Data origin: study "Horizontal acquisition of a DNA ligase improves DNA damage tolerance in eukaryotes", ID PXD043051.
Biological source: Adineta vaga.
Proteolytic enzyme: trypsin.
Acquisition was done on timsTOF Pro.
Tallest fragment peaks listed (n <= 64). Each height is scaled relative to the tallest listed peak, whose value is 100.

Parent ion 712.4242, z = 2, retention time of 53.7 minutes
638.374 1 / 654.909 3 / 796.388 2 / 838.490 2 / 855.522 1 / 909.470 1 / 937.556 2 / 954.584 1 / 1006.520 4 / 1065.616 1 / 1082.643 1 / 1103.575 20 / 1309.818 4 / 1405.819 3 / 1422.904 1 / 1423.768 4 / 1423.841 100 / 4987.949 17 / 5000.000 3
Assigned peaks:
- 1423.841: prec
- 654.909: y11 2+
- 838.490: y7-NH3
- 937.556: y8-NH3
- 855.522: y7
- 1082.643: y9
- 1065.616: y9-NH3
- 954.584: y8
- 638.374: y5-NH3
Putative peptide: DLIQVSLNRPIR, probability 90%
Modifications: none
Chemical formula: C62H110N20O18
Cleavages seen: 4 of 11
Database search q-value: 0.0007
Stretches of unproven order: S6-R12